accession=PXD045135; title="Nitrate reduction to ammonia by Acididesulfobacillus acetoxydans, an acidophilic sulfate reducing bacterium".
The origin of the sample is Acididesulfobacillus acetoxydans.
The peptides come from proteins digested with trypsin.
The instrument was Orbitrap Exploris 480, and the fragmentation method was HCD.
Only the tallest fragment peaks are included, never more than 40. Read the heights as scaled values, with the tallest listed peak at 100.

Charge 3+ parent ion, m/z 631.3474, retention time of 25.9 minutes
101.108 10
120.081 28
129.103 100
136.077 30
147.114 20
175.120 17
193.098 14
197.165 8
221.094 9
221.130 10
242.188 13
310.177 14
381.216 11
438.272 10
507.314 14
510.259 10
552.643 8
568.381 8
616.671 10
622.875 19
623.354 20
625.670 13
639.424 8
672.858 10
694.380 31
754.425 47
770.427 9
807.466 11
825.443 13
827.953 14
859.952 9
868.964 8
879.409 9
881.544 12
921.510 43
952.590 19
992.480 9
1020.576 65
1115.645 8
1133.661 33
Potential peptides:
1) GYFPREELLGLRQTGR (prob. 0.90)
Modified residues: none
Intensity explained: 28%
Bond coverage: 4 of 15
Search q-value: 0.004
Source protein: 1-deoxy-D-xylulose-5-phosphate synthase (DEACI_0331, A0A8S0WKY8)
Protein's organism: Acididesulfobacillus acetoxydans
Observed mass: 1891.020 Da
Residues the ladder does not order: G1-Y2, F3-E7, L9-G15
Assignments:
120.081 → F immonium
136.077 → Y immonium
175.120 → y(1)
193.098 → a(2)
221.094 → b(2)
507.314 → y(9) 2+
625.670 → precursor-NH3 3+
754.425 → y(13)-NH3 2+
770.427 → y(7)-NH3
827.953 → y(14)-NH3 2+
879.409 → b(7)
992.480 → b(8)
Likely co-fragmented peptide: KLVNIAIEAYK (2+), giving y(1) 147.114, b(2) 242.188, y(2) 310.177, y(3) 381.216, y(4) 510.259, b(6) 639.424, y(6) 694.380, y(7) 807.466, y(8) 921.510, b(9) 952.590, y(9) 1020.576, y(10) 1133.661